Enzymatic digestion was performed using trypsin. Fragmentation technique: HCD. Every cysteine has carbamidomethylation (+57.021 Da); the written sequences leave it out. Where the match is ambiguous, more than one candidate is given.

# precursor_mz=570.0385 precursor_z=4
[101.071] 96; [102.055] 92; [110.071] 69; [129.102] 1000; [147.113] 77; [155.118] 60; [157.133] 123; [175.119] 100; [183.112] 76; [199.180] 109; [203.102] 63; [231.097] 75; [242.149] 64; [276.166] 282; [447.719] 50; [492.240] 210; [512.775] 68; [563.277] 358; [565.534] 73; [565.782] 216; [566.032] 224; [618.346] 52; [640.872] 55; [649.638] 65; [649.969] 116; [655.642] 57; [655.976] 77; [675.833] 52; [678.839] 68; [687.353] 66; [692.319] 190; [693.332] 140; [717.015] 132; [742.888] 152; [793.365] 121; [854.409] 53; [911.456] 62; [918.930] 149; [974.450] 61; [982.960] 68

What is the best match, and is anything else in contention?
KALQEEIDRESGKTEASETR (0.99)

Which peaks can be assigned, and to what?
[(175.12, "y1"), (276.17, "y2"), (492.24, "y4"), (563.28, "y5"), (692.32, "y6"), (793.37, "y7"), (675.83, "y12(2+)"), (854.41, "y15(2+)"), (918.93, "y16(2+)"), (982.96, "y17(2+)"), (655.64, "y17(3+)"), (693.33, "y18(3+)"), (717.02, "y19(3+)"), (678.84, "b12(2+)"), (742.89, "b13(2+)"), (974.45, "y17-NH3(2+)"), (183.11, "b2-NH3"), (565.53, "precursor-H2O(4+)"), (565.78, "precursor-NH3(4+)"), (203.10, "internal-TE-CO"), (231.10, "internal-TE"), (242.15, "internal-LQ"), (101.07, "imm(Q)"), (102.06, "imm(E)"), (566.03, "precursor-NH3(4+) M+1"), (655.98, "y17(3+) M+1")]

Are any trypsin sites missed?
No cut occurred after K1, R9 and K13, so the count is 3.

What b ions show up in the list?
b12 and b13.